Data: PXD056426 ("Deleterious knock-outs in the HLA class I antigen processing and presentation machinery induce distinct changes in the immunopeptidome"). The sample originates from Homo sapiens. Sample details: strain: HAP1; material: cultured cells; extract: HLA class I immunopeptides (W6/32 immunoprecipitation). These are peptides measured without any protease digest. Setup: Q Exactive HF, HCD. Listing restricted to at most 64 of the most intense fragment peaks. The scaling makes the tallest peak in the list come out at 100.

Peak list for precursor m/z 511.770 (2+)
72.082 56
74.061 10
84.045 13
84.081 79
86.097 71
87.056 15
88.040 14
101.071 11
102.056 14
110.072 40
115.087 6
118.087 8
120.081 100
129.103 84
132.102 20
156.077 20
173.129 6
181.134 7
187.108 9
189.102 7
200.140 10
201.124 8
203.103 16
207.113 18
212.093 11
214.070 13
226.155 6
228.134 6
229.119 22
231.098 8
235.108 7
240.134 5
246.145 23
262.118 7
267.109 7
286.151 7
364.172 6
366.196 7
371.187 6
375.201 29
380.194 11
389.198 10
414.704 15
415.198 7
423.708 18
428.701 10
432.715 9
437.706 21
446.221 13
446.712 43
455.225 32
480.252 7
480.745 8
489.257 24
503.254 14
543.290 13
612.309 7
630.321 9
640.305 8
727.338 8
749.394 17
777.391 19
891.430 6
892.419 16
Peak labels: 84.045 immonium E-H2O | 84.081 immonium K-NH3 | 86.097 immonium L/I | 87.056 immonium N | 102.056 immonium E | 120.081 immonium F | 132.102 y1+ | 228.134 y2-H2O+ | 229.119 y2-NH3+ | 246.145 y2+ | 286.151 b2+ | 375.201 y3-H2O+ | 380.194 b6-H2O++ | 389.198 b6++ | 437.706 b7-NH3++ | 446.221 b7++ | 503.254 p-NH3++ | 543.290 b4+ | 612.309 b5-H2O+ | 630.321 b5+ | 749.394 a6+ | 777.391 b6+ | 891.430 b7+
Best hit: REKESFNL
Reliability: 95%
Mods: none; Bonds covered: 5 of 7; Protein: E3 ubiquitin-protein ligase BRE1B (RNF40, O75150); Protein's organism: Homo sapiens; Neutral mass: 1021.525 Da